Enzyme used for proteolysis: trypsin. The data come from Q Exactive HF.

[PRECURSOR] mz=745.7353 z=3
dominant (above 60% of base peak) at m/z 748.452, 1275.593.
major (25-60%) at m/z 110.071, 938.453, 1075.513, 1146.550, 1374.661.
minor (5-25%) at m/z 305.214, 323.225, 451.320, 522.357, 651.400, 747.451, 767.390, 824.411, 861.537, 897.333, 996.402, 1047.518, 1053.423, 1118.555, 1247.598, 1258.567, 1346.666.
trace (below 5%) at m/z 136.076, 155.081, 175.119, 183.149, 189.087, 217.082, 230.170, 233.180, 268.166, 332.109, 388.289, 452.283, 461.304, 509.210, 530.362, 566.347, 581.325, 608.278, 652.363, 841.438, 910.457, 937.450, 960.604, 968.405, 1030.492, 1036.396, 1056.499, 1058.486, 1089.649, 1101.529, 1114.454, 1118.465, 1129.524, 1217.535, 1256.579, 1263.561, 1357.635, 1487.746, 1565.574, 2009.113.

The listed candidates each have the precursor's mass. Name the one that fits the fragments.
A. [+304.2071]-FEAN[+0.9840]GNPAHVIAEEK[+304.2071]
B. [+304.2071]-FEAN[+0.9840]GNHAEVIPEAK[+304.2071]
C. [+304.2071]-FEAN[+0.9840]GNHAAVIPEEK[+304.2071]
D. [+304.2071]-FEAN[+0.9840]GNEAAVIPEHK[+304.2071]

The answer is B. How many b and y ions match? 7 for A, 18 for B, 10 for C and 7 for D.

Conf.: near certain
Peaks accounted for:
* 110.071 = imm(H)
* 305.214 = tag ion
* 451.320 = y1
* 452.283 = b1
* 522.357 = y2
* 581.325 = b2
* 651.400 = y3
* 652.363 = b3
* 748.452 = y4
* 767.390 = b4
* 824.411 = b5
* 861.537 = y5
* 910.457 = a6
* 938.453 = b6
* 960.604 = y6
* 1047.518 = a7
* 1058.486 = b7-NH3
* 1075.513 = b7
* 1089.649 = y7
* 1118.555 = a8
* 1129.524 = b8-NH3
* 1146.550 = b8
* 1247.598 = a9
* 1258.567 = b9-NH3
* 1275.593 = b9
* 1346.666 = a10
* 1357.635 = b10-NH3
* 1374.661 = b10
* 1487.746 = b11